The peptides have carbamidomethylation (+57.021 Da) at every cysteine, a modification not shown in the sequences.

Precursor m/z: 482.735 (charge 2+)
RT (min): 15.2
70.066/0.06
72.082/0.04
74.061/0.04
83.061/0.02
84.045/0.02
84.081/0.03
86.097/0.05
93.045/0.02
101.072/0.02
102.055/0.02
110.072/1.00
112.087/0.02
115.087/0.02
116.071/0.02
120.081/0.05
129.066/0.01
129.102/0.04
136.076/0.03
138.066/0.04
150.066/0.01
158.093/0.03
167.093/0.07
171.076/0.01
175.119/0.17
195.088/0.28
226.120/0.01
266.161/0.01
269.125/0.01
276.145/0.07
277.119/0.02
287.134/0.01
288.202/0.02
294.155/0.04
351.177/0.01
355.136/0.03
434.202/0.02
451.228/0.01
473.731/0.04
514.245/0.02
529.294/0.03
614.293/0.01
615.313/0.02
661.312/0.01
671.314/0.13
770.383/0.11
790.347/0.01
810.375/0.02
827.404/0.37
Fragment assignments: imm H at 110.072 | y7 at 827.404 | b2 at 195.088 | y1 at 175.119 | y5 at 671.314 | y6 at 770.383 | b3-H2O at 276.145 | a2 at 167.093 | imm F at 120.081 | b3 at 294.155 | precursor-H2O(2+) at 473.731 | imm V at 72.082 | imm Y at 136.076 | y1-NH3 at 158.093 | imm R-NH3 at 112.087 | y3-NH3 at 434.202 | imm E at 102.055 | imm E-H2O at 84.045 | y7-NH3 at 810.375 | b5 at 514.245 | internal FE at 277.119 | b4 at 351.177 | y2-NH3 at 287.134 | a3 at 266.161 | y3 at 451.228 | y4 at 614.293 | b6 at 661.312 | b7 at 790.347
Peptide candidates:
* HGVGYFER - 99%
Matched intensity: 84%; Measured neutral mass: 963.455 Da

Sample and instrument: Sample species: Myxococcus xanthus DK 1622. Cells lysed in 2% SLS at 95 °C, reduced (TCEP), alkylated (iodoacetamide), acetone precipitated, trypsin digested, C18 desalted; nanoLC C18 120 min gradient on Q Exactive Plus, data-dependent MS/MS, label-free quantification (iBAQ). The sample: strain: DK1622 derivative. The proteins were cleaved with trypsin.